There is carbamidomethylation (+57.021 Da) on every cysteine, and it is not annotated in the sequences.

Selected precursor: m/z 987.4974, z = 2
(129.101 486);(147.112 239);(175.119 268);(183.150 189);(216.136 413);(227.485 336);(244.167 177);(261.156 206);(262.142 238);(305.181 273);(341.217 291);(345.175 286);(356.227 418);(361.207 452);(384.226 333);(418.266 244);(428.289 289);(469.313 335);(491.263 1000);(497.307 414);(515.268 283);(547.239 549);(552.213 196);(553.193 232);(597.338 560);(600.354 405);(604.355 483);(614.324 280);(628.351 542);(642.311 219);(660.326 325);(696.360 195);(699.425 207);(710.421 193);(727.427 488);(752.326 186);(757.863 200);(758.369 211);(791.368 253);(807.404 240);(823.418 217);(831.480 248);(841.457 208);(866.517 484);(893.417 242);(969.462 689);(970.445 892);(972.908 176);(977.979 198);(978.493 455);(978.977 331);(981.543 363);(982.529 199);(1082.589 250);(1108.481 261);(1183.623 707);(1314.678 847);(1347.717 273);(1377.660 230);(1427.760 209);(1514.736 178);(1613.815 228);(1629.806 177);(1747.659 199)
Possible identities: {"SKESDIMTTN[+0.9840]GVIHVVDK": "99%"}
Monoisotopic mass: 1972.9776 Da
Error: +1.4 ppm
Explained intensity: 49%
Cleavages seen: 14 of 17
Residues whose order the peaks leave open: S1-K2, S4-D5, G11-V12
Fragment assignments: 491.26 [y9++], 1314.68 [y12], 1183.62 [y11], 597.34 [y5], 547.24 [b5], 129.10 [y1-H2O], 866.52 [y8], 978.49 [precursor-H2O++], 361.21 [y3], 216.14 [b2], 981.54 [y9], 978.98 [precursor-NH3++], 660.33 [b6], 345.18 [b3], 1108.48 [b10], 791.37 [b7], 1082.59 [y10], 807.40 [b15++], 147.11 [y1], 262.14 [y2], 1377.66 [b13], 1613.82 [b15], 642.31 [b6-H2O], 758.37 [b14++ M+1], 1427.76 [y13], 757.86 [b14++], 710.42 [y6], 1514.74 [b14], 1629.81 [y15]

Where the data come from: The origin of the sample is Bos taurus. Conditions of this sample: strain: Holstein; material: rumen epithelium. Protease: trypsin. The spectra come from Q Exactive HF, and fragmentation was by HCD.